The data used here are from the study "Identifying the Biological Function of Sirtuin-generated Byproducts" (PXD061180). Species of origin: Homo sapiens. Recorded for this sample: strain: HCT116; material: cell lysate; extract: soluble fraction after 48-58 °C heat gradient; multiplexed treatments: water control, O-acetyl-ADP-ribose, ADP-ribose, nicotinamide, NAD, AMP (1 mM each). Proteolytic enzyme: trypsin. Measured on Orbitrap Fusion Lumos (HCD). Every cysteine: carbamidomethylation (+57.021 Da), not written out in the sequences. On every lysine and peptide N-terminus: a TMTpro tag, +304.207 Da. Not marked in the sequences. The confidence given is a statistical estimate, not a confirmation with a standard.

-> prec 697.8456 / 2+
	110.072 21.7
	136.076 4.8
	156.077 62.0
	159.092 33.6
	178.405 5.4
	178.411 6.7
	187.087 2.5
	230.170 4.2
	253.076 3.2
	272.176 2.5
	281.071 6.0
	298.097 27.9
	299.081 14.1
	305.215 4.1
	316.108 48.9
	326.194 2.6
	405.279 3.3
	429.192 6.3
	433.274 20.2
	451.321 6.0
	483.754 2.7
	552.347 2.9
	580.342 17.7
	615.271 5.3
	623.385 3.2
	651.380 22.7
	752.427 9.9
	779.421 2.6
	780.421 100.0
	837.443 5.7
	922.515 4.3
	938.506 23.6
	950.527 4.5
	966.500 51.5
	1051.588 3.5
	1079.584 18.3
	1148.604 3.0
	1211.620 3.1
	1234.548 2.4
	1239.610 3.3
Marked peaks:
ion	m/z
immonium H	110.072
y1	156.077
immonium W	159.092
y2-H2O	298.097
whole tag	305.215
y2	316.108
a1	405.279
y3	429.192
b1	433.274
a2	552.347
b2	580.342
y4	615.271
a3	623.385
b3	651.380
a4	752.427
b4	780.421
a5	938.506
b5	966.500
a6	1051.588
b6	1079.584
a7	1211.620
b7	1239.610
Proposed peptide: QFAEWICH
Probability correct: 0.99
Modified residues: only the fixed ones | Monoisotopic mass: 1393.6773 Da | Precursor error: -0.5 ppm | Matched intensity: 86% | Observed mass: 1393.677 Da | Residues the ladder does not order: none